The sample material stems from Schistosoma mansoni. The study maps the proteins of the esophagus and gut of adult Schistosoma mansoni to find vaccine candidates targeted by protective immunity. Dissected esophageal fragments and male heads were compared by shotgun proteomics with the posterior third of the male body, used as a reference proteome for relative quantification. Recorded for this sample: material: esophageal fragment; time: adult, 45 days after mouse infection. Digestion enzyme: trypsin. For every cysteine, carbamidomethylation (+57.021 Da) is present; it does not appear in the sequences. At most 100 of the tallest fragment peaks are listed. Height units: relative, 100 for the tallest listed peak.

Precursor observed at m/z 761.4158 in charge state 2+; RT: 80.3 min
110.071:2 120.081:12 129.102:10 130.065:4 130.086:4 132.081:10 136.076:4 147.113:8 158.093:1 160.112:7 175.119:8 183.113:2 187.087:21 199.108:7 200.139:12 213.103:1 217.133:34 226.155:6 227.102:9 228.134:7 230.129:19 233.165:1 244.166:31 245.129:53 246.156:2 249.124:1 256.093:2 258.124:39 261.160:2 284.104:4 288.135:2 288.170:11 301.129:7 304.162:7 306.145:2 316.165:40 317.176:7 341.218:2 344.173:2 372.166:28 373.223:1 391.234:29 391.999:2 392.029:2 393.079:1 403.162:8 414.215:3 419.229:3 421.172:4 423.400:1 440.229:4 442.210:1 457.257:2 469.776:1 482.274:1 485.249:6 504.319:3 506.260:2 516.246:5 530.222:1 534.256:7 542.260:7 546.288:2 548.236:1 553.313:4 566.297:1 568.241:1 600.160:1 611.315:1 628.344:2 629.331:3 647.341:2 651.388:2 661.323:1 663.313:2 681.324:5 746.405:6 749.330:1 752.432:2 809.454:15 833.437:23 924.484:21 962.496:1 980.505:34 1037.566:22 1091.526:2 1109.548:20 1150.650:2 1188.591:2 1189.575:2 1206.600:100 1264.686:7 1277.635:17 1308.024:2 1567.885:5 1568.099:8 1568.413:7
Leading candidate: AWNLLDGTFIFPK (confidence 90%)
Mass error: +9.4 ppm
Bond coverage: 11 of 12
Protein match: 26S proteasome non-ATPase regulatory subunit 8 (G4M1T7)
Protein's organism: Schistosoma mansoni
Residues whose order the peaks leave open: A1-W2
Labelled peaks: 147.113: y1 +K | 244.166: y2 +P | 391.234: y3 +F | 504.319: y4 +I | 651.388: y5 +F | 752.432: y6 +T | 809.454: y7 +G | 924.484: y8 +D | 1037.566: y9 +L | 1150.650: y10 +L | 1264.686: y11 +N | 258.124: b2 +AW | 372.166: b3 +N | 485.249: b4 +L | 129.102: y1-18 | 130.086: y1-17 | 226.155: y2-18 | 373.223: y3-18 | 230.129: a2 | 344.173: a3 | 457.257: a4 | 288.135: internal-GTF-18 | 306.145: internal-GTF | 341.218: internal-NLL | 414.215: internal-WNL | 419.229: internal-GTFI | 421.172: internal-DGTF | 120.081: imm(F)